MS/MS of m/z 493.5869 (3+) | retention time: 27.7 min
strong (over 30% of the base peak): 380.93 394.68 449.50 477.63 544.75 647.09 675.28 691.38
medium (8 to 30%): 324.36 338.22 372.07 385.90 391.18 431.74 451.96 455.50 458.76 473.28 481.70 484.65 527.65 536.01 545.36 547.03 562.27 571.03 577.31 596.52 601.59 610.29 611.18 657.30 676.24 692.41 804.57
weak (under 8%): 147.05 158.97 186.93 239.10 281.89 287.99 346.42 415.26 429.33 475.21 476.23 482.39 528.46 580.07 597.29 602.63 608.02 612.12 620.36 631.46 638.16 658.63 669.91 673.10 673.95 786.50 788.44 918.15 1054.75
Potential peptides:
- DATHHLINADMLK	confident
Modified residues: none
Monoisotopic mass: 1477.7347 Da
Precursor error: +2.8 ppm
Share of listed intensity explained: 62%
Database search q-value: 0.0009
Precursor neutral mass: 1477.739 Da
Peak assignments: 147.05 y1 | 158.97 a2 | 186.93 b2 | 287.99 b3 | 338.22 b6++ | 385.90 b7-H2O++ | 391.18 y3 | 394.68 b7++ | 431.74 y11+++ | 451.96 b8++ | 455.50 y12+++ | 527.65 y9++ | 536.01 b10-H2O++ | 544.75 b10++ | 562.27 b5 | 577.31 y5 | 596.52 y10++ | 610.29 b11++ | 647.09 y11++ | 657.30 b6-H2O | 675.28 b6 | 676.24 b6 13C | 691.38 y6 | 692.41 y6 13C | 786.50 y7-H2O | 788.44 b7 | 804.57 y7 | 1054.75 y9

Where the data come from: Recorded for this sample: organism: Thraustochytrium sp; strain: ATCC 26185; material: cells; treatment: NaCl 0 g/L. Cleavage enzyme: trypsin. Spectra were acquired by CID fragmentation. Fragment masses are of low resolution, good to about 0.5 m/z.